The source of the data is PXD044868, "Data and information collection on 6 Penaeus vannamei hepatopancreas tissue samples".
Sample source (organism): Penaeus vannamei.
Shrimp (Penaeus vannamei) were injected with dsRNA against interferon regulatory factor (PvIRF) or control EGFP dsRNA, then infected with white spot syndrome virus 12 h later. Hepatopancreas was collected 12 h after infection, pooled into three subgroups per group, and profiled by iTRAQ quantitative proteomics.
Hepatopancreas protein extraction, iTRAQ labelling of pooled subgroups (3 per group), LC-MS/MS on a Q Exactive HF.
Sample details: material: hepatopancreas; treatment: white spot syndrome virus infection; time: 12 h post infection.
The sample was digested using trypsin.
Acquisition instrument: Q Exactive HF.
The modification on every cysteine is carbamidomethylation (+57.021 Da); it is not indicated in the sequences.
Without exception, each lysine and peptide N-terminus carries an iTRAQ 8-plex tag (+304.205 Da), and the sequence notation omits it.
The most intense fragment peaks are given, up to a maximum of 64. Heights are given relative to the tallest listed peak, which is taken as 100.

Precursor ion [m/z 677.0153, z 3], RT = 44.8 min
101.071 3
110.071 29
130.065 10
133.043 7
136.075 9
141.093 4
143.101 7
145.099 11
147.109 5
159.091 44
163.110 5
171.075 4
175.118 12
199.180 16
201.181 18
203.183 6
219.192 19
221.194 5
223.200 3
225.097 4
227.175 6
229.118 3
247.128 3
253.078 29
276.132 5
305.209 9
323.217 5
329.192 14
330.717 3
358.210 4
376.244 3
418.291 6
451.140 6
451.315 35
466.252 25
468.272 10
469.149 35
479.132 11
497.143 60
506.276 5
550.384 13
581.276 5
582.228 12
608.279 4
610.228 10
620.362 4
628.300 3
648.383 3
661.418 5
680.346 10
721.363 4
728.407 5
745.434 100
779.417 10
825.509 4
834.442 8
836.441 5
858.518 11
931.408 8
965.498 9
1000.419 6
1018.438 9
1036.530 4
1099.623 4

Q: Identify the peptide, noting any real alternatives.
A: YCTSDSWFQVK
Estimated probability: 0.99

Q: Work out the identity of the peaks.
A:
y1 +K: 451.315
y2 +V: 550.384
y4 +FQ: 825.509
b1 +Y: 468.272
b2 +C: 628.300
b5 +TSD: 931.408
b6 +S: 1018.438
y3-NH3: 661.418
b6-H2O: 1000.419
imm Q: 101.071
imm C(cam): 133.043
imm Y: 136.075
imm W: 159.091
whole tag: 305.209

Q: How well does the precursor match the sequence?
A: Referenced to the computed m/z of 677.0152, the error is +0.2 ppm.

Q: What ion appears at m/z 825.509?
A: Identity of m/z 825.509: y4 - the last 4 residues (FQVK), charge 1+.

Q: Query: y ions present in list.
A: y1, y2 and y4.